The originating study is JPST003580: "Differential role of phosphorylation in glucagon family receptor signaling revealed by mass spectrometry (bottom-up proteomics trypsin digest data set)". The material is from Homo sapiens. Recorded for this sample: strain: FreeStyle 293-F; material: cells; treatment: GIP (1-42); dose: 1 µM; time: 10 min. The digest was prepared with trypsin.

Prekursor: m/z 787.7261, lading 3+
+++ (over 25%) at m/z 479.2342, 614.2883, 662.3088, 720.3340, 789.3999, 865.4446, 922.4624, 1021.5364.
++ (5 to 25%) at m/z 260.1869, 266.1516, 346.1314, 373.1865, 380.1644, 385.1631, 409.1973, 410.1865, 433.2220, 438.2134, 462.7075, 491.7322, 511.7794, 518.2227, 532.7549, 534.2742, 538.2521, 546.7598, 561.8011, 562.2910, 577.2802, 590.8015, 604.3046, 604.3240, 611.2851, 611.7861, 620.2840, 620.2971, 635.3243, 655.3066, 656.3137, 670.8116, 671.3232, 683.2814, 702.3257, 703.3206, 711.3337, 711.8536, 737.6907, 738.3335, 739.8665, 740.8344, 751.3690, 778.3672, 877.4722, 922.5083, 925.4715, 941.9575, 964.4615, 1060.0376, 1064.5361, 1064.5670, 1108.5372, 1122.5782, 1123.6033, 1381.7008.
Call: (+57.02)-GQHVPGSPFQFTVGPLGEGGAHK (confidence 0.65); alternatively GQH(+57.02)VPGSPFQFTVGPLGEGGAHK (confidence 0.05)
Precursor neutral mass: 2360.156 Da
Peak assignments (first sequence): y7 = 655.31, y9 = 865.44, y9^2 = 433.22, y10 = 922.46, y11 = 1021.54, y12 = 1122.58, y12^2 = 561.80, y13^2 = 635.32, y19^2 = 941.96, y21^2 = 1060.04, b3 = 380.16, b4 = 479.23, b7 = 720.33, b8^2 = 409.20, b9 = 964.46, b10^2 = 546.76, b11^2 = 620.30, b12^2 = 670.81, y8-NH3 = 751.37, b7-H2O = 702.33, b7-NH3 = 703.32, b10-NH3^2 = 538.25, b11-H2O^2 = 611.29, b11-NH3^2 = 611.79, b12-NH3^2 = 662.31, b13-H2O^2 = 711.33, b13-NH3^2 = 711.85, b14-H2O^2 = 739.87, int PFQ = 373.19, int PGSPFQ = 614.29